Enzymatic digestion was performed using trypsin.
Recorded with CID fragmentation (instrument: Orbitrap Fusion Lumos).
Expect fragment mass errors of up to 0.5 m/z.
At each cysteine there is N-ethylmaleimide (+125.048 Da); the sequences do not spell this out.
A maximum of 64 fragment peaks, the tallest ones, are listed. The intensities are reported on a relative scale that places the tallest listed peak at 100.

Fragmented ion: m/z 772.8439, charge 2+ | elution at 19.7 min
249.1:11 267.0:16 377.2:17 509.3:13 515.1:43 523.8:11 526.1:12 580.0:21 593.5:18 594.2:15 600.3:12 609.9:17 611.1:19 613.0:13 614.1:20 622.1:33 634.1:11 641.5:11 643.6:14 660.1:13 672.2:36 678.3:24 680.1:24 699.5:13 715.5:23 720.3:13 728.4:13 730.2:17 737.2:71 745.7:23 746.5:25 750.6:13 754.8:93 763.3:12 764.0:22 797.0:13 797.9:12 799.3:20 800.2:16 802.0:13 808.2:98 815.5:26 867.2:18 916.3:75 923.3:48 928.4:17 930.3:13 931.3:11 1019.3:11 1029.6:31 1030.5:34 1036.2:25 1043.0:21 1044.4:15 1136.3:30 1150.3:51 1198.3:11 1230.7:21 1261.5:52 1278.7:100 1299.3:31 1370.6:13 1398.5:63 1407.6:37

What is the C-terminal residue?
K, lysine.

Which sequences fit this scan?
HEQNIDCGGGYVK, high, 99%

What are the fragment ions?
1278.7 = y11; 808.2 = y7; 737.2 = b6; 1398.5 = b12; 1150.3 = y10; 923.3 = y8; 1407.6 = y12; 622.1 = b5; 1299.3 = b11; 1136.3 = b10; 1036.2 = y9; 764.0 = prec-H2O++; 580.0 = y6; 377.2 = b3-H2O; 267.0 = b2; 509.3 = b4; 249.1 = b2-H2O; 1019.3 = y9-NH3

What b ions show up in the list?
b2, b4, b5, b6, b10, b11 and b12.